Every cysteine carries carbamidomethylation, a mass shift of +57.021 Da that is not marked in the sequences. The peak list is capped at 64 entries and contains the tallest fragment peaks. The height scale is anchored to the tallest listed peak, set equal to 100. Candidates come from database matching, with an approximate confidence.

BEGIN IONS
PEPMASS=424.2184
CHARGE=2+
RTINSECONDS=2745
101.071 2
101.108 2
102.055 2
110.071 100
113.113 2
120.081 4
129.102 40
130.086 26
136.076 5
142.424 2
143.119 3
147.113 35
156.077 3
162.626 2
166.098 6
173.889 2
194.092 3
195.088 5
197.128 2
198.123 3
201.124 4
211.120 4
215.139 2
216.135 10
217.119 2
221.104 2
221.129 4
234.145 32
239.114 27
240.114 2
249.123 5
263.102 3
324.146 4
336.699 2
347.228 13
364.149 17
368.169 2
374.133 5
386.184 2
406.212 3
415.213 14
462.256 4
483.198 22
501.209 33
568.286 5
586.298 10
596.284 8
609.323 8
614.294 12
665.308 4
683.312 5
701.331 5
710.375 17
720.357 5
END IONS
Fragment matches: 147.113 -> y1; 234.145 -> y2; 347.228 -> y3; 462.256 -> y4; 609.323 -> y5; 710.375 -> y6; 239.114 -> b2; 386.184 -> b3; 501.209 -> b4; 614.294 -> b5; 701.331 -> b6; 129.102 -> y1-H2O; 130.086 -> y1-NH3; 216.135 -> y2-H2O; 217.119 -> y2-NH3; 221.104 -> b2-H2O; 368.169 -> b3-H2O; 483.198 -> b4-H2O; 596.284 -> b5-H2O; 683.312 -> b6-H2O; 211.120 -> a2; 586.298 -> a5; 415.213 -> prec-H2O(2+); 201.124 -> int(IS); 221.129 -> int(TF-CO); 249.123 -> int(TF); 263.102 -> int(FD); 364.149 -> int(TFD); 101.108 -> immonium K; 110.071 -> immonium H; 120.081 -> immonium F
Candidate peptides:
  HTFDISK: 0.99
Molecular formula: C38H58N10O12
Theoretical neutral mass: 846.4236 Da
Backbone bonds with an ion: 6 of 6
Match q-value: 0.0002
Source protein: Cytochrome c oxidase assembly protein COX11, mitochondrial (COX11, P19516)
Measured neutral mass: 846.422 Da
Order not shown by the fragments: none

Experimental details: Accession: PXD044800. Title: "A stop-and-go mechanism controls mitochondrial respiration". Organism of origin: Saccharomyces cerevisiae. Sample conditions: material: mitochondria. The digesting enzyme was trypsin. Instrument: Orbitrap Exploris 480.